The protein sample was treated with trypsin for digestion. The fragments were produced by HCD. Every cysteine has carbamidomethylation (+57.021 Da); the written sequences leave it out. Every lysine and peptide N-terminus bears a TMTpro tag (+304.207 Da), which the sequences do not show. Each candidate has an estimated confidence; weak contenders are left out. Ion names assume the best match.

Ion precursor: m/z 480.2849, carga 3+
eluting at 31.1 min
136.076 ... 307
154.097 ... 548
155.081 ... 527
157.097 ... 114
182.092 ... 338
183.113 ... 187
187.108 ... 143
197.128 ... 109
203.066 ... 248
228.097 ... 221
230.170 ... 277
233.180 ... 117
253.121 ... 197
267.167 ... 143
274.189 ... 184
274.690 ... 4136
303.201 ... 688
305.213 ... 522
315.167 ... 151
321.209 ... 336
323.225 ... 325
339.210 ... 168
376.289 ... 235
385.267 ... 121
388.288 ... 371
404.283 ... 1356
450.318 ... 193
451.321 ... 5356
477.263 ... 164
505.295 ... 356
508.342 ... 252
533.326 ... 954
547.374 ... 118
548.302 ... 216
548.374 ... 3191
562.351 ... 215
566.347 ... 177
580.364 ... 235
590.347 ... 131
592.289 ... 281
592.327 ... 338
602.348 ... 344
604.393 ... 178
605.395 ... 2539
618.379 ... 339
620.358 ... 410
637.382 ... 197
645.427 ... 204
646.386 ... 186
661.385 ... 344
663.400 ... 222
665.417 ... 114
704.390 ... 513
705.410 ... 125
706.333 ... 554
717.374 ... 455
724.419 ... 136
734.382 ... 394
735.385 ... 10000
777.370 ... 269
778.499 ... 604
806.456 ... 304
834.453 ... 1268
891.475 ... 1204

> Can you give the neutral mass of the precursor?
It comes to 1437.833 Da, via (m/z − 1.00728) × 3.

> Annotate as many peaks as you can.
y1 +K (451.321); y2 +P (548.374); y2 2+ (274.690); y3 +G (605.395); y3 2+ (303.201); b1 +V (404.283); b2 +E (533.326); b3 +S (620.358); b4 +D (735.385); b5 +V (834.453); b6 +G (891.475); b3-H2O (602.348); b4-H2O (717.374); a1 (376.289); a5 (806.456); internal GP (155.081); internal VG (157.097); internal SD (203.066); intact tag (305.213)

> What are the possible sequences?
VESDVGPK - 99%

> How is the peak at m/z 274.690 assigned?
The peak at m/z 274.690 comes from y2 2+, that is, the last 2 residues (PK), charge 2+.

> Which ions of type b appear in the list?
b1, b2, b3, b4, b5 and b6.

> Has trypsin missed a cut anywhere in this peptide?
No missed cleavages.